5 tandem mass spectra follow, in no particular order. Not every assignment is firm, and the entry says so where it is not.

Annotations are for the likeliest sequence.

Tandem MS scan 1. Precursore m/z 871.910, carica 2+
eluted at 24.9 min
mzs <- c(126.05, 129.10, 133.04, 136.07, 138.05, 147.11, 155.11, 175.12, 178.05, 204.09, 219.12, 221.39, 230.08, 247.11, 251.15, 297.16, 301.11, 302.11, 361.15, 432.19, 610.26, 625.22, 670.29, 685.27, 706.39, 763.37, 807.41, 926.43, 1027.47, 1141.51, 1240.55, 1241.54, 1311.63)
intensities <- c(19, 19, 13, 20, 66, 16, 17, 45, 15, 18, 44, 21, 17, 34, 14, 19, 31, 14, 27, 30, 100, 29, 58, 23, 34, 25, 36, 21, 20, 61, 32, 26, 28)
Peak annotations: 136.07 (imm(Y)) | 175.12 (y1) | 219.12 (a2) | 247.11 (b2) | 297.16 (b3-CH4SO) | 361.15 (b3) | 432.19 (b4) | 763.37 (y8) | 926.43 (y9) | 1027.47 (y10) | 1141.51 (y11) | 1311.63 (y13)
Proposed sequence: M[+15.9949]VNAAVNTYSAAQSGSR [0.99]

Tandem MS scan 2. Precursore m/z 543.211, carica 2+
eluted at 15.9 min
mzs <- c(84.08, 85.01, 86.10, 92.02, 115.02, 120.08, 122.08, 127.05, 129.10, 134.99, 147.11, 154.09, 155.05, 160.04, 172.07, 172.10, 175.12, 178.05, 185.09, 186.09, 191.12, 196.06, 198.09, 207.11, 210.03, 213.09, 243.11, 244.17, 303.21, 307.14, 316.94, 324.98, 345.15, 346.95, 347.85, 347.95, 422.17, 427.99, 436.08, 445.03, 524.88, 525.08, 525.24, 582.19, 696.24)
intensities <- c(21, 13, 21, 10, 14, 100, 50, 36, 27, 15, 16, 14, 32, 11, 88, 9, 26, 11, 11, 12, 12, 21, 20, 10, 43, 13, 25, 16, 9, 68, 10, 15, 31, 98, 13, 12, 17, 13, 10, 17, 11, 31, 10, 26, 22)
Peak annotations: 84.08 (imm(K-NH3)) | 120.08 (imm(F)) | 129.10 (y1-H2O) | 147.11 (y1) | 155.05 (b2-NH3) | 172.07 (b2) | 243.11 (b3) | 307.14 (y2) | 422.17 (y3) | 582.19 (y4) | 696.24 (y5)
Proposed sequence: GNAFNC[+57.0215]DC[+57.0215]K [0.99]

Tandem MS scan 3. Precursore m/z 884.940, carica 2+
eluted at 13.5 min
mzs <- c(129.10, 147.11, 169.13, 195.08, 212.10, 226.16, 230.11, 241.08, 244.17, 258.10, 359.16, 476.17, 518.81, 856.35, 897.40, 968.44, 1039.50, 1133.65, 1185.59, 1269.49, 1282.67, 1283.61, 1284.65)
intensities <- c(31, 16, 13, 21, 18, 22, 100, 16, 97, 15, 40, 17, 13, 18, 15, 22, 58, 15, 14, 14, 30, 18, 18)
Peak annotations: 129.10 (y1-H2O) | 147.11 (y1) | 212.10 (b2-H2O) | 226.16 (y2-H2O) | 230.11 (b2) | 244.17 (y2) | 359.16 (b3) | 1282.67 (y13)
Proposed sequence: TQEQPPGSKEDSVAAPK [0.90]

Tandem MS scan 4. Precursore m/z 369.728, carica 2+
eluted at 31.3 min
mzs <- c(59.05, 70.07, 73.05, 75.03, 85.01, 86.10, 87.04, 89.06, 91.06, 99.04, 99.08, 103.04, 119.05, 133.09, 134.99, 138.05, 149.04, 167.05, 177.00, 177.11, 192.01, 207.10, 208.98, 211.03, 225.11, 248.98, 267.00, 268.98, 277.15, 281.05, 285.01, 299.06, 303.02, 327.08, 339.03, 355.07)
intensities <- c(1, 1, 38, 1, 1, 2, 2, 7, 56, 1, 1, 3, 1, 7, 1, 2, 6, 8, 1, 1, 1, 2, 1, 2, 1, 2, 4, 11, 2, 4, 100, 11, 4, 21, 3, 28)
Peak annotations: -
Proposed sequence: no peptide assigned

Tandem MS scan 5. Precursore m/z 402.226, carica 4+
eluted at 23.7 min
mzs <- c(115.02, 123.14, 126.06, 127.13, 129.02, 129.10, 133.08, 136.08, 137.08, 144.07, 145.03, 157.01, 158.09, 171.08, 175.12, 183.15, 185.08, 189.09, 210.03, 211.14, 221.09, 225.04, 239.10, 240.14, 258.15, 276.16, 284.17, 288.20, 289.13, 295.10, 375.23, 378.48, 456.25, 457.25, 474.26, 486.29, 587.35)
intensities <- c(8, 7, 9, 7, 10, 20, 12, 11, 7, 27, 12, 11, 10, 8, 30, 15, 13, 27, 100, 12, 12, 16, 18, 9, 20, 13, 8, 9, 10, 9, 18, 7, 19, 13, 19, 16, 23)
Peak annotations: -
Proposed sequence: not identified

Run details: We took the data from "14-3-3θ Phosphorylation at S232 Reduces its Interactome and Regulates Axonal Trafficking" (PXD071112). The biological source of the sample is Mus musculus. The enzyme used for digestion was trypsin. MS/MS on LTQ Orbitrap Velos, fragmentation by HCD.